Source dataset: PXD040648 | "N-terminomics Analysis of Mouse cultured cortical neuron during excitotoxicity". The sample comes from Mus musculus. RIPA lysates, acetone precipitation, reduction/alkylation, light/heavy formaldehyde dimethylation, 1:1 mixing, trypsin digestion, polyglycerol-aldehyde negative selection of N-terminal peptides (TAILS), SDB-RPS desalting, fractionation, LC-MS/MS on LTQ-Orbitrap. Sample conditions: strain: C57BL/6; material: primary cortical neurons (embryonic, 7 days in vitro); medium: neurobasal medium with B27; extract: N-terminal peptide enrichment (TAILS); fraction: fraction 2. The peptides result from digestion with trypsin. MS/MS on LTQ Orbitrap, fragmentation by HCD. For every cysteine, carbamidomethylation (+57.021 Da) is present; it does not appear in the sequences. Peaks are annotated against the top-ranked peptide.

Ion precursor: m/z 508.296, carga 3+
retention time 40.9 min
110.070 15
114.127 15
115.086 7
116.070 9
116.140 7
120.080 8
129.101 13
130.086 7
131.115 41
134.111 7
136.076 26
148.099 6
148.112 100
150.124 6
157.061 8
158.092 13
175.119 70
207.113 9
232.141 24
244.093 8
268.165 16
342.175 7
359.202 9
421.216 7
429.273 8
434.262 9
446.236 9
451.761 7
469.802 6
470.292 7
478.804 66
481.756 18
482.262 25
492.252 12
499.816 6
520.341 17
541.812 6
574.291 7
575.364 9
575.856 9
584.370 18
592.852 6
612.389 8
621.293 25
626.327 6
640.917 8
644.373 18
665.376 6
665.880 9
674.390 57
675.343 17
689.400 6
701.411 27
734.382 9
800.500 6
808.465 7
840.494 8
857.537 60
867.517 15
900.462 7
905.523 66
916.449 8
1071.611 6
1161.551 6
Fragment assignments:
m/z 120.08: imm F
m/z 136.08: imm Y
m/z 148.11: a1
m/z 158.09: y1-17
m/z 175.12: y1
m/z 232.14: y2
m/z 429.27: y7(2+)
m/z 470.29: y8-17(2+)
m/z 478.80: y8(2+)
m/z 592.85: y10(2+)
m/z 665.38: y11-18(2+)
m/z 665.88: b11-18(2+)
m/z 674.39: y11(2+)
m/z 701.41: y6
m/z 840.49: y7-17
m/z 857.54: y7
m/z 1071.61: y9
Interpretation: [Dimethyl]-FYLDVK[Dimethyl]QNAK[Dimethyl]GR - very likely
Modifications: dimethylation on the N-terminus, dimethylation on K6 and dimethylation on K10 | Elemental formula: C71H115N19O18 | Calculated mass: 1521.8667 Da | Share of listed intensity explained: 47% | Bond coverage: 8 of 11 | Order not shown by the fragments: Q7-K10